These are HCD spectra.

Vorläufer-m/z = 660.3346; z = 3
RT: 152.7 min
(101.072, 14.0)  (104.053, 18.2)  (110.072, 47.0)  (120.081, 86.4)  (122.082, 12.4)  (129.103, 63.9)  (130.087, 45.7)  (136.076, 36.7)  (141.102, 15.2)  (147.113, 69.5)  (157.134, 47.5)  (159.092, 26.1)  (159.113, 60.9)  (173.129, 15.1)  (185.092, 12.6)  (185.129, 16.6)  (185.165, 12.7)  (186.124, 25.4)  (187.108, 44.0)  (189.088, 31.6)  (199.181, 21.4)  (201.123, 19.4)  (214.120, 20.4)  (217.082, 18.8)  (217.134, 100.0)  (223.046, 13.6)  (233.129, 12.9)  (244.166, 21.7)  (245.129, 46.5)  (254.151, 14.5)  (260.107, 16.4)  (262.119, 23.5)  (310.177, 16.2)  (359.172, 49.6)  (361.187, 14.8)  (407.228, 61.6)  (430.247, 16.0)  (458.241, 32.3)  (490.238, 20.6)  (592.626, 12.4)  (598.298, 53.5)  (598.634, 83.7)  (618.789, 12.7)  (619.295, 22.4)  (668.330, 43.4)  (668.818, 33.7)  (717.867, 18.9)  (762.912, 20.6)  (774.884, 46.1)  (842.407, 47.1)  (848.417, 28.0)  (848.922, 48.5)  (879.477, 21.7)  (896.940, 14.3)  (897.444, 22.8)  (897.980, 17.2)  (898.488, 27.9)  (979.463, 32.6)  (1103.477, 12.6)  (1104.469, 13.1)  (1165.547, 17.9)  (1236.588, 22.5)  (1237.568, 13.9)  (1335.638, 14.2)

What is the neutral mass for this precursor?
1977.982 Da [(m/z − 1.00728) × 3].

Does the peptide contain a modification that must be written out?
No.

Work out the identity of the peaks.
217.13 is internal PF-28; 120.08 is immonium F; 598.63 is y15^3 iso1; 147.11 is y1; 129.10 is y1-18; 407.23 is y3; 159.11 is a2; 598.30 is y15^3; 359.17 is internal PFN; 848.92 is y14^2 iso1; 842.41 is y7; 110.07 is immonium H; 245.13 is internal PF; 774.88 is y13^2; 130.09 is y1-17; 187.11 is b2; 668.33 is y11^2; 136.08 is immonium Y; 979.46 is y8; 458.24 is internal PFNV; 848.42 is y14^2; 159.09 is immonium W; 186.12 is internal NV-28; 262.12 is internal FN; 897.44 is y15^2 iso1; 1236.59 is y10; 490.24 is y8^2; 214.12 is internal NV; 717.87 is y12^2; 1165.55 is y9; 310.18 is y2; 361.19 is internal FNV; 896.94 is y15^2; 1335.64 is y11; 618.79 is y10^2; 185.09 is internal SP

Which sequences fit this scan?
VSPFNVVAWHGNYTPYK (99%)